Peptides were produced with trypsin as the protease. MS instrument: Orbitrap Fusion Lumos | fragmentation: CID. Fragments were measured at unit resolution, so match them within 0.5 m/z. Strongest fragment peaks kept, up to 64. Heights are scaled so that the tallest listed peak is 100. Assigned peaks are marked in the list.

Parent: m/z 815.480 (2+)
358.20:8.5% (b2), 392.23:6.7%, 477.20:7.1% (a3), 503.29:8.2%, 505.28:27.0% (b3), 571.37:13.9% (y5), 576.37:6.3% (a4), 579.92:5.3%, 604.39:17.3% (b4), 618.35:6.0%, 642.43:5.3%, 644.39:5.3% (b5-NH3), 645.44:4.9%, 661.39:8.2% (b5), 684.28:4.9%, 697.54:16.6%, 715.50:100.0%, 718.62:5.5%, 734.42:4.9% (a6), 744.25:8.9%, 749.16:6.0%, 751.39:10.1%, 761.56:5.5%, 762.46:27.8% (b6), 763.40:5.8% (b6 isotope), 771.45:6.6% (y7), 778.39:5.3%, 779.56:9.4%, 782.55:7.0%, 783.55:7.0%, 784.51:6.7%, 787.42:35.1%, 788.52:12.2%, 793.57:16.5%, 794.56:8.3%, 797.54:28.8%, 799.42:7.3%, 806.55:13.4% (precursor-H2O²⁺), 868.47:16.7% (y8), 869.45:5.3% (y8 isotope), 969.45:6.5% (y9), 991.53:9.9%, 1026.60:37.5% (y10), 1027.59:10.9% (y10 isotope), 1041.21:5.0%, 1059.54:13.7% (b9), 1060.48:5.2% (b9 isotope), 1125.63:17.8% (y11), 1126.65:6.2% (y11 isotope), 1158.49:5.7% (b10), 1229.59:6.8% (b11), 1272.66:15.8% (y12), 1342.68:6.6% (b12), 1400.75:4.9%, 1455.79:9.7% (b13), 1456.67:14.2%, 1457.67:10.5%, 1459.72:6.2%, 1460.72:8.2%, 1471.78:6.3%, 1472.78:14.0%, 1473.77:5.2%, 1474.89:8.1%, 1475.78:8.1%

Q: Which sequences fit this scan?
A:
1. (tmt)-GAFVGTPAEVALIR 99%

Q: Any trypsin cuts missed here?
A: No site was missed.